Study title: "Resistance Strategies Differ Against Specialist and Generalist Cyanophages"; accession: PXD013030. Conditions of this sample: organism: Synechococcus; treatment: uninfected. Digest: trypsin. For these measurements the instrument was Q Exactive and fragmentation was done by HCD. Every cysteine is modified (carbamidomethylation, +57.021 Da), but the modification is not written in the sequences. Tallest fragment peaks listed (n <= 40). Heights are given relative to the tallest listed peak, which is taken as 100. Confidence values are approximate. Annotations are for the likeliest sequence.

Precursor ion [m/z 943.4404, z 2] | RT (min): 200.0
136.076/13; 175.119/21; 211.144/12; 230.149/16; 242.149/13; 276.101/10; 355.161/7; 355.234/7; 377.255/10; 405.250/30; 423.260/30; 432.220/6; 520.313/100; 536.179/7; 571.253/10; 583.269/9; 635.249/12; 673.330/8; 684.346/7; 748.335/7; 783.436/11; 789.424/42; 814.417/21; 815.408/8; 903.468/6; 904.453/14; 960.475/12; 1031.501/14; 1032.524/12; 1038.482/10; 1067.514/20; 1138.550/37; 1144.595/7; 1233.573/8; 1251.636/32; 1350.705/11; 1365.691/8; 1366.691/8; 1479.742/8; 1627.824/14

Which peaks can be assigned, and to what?
136.08: immonium Y, 175.12: y1, 276.10: b3, 432.22: y4, 536.18: b5, 571.25: b6-CH4SO, 635.25: b6, 748.34: b7, 789.42: y7, 904.45: y8, 1067.51: y9, 1138.55: y10, 1251.64: y11, 1350.71: y12, 1479.74: y13

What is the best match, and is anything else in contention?
AM(+15.99)GMEVIAYDPFIAADR (high, 85%); else AMGM(+15.99)EVIAYDPFIAADR (very low, 15%)

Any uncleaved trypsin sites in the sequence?
No missed sites.